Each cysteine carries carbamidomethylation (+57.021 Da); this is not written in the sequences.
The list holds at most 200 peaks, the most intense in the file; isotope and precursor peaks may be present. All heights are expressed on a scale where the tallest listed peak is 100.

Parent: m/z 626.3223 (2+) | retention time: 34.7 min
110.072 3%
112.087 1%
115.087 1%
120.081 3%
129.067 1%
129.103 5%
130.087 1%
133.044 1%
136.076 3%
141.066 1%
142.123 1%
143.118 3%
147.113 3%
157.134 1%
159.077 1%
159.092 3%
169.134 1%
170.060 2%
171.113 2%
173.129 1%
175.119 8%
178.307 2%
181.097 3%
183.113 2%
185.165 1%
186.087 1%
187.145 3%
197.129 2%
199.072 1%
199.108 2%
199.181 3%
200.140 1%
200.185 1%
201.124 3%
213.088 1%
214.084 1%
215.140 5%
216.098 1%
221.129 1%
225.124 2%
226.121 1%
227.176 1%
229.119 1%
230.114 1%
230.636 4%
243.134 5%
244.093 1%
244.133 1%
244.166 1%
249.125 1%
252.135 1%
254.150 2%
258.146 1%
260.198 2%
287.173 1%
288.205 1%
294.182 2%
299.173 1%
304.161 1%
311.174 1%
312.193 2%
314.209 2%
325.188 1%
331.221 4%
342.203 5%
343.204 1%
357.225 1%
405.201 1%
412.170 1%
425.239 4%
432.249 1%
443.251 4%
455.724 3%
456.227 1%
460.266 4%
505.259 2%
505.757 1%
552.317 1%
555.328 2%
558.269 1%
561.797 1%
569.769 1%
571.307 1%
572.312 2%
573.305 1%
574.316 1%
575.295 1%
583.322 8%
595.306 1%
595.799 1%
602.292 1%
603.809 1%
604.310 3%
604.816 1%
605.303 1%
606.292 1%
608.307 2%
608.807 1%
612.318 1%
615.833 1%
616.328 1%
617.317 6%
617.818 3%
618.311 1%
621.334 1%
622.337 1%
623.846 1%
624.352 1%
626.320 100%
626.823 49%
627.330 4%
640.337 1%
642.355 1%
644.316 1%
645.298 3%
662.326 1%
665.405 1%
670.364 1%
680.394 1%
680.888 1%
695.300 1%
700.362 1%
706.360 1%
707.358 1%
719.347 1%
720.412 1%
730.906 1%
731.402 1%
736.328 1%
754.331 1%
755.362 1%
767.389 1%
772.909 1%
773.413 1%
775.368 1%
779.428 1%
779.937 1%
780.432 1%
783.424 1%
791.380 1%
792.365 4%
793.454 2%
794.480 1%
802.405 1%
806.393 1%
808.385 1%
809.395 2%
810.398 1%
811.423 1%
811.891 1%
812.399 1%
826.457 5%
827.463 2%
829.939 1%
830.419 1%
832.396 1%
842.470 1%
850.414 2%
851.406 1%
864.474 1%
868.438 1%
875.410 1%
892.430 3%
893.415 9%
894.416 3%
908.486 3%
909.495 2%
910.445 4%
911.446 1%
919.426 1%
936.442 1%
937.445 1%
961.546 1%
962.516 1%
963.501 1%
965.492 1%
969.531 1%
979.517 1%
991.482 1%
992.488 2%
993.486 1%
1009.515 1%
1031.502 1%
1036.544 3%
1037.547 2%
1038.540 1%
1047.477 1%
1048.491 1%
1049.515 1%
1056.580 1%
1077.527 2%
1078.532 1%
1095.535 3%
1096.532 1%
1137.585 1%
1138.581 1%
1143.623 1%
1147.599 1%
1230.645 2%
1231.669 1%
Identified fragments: 626.320 = precursor++; 626.823 = precursor++ isotope; 893.415 = y7-NH3; 175.119 = y1; 617.317 = precursor-H2O++; 243.134 = b2; 342.203 = b3; 215.140 = a2; 910.445 = y7; 627.330 = precursor++ 2nd isotope; 331.221 = y2; 443.251 = b4; 460.266 = y3; 425.239 = b4-H2O; 617.818 = precursor-H2O++ isotope; 120.081 = immonium F; 645.298 = y5-NH3; 894.416 = y7-NH3 isotope; 455.724 = y7++; 892.430 = y7-H2O; 201.124 = int. VT; 505.259 = y8++; 809.395 = y6; 225.124 = b2-H2O; 1077.527 = b9; 314.209 = a3; 572.312 = b5-H2O; 992.488 = y8-NH3; 183.113 = int. VT-H2O; 791.380 = y6-H2O; 662.326 = y5; 405.201 = y6++; 173.129 = int. VT-CO; 911.446 = y7 isotope; 644.316 = y5-H2O; 993.486 = y8-NH3 isotope; 1009.515 = y8; 505.757 = y8++ isotope; 112.087 = immonium R-NH3; 810.398 = y6 isotope; 343.204 = b3 isotope; 1078.532 = b9 isotope; 456.227 = y7++ isotope; 249.125 = int. TF; 558.269 = y4-NH3; 575.295 = y4; 561.797 = y9++; 221.129 = int. TF-CO
Proposed sequence: (fo)-TLVTFSDERR (0.90)
Molecular formula: C53H86N16O19
Calculated mass: 1250.6255 Da
Precursor error: +3.6 ppm
Intensity explained: 58%
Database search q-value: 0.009
Protein match: Insulin receptor (INSR, P06213)
Organism: Homo sapiens
Stretches of unproven order: none

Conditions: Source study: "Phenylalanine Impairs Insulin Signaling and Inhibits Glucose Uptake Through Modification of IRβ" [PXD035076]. Sample origin: Homo sapiens. FLAG-tagged insulin receptor expressed in HepG2 cells, anti-FLAG magnetic bead pulldown, on-bead trypsin digestion; data-dependent LC-MS/MS on Orbitrap Fusion Lumos with HCD, compared against synthetic standard peptides. The sample: strain: HepG2; material: cells; genotype: ectopic expression of FLAG-tagged insulin receptor; extract: anti-FLAG immunoprecipitation of insulin receptor, on-bead trypsin digest. Digestion: trypsin. Measured on Orbitrap Fusion Lumos (HCD).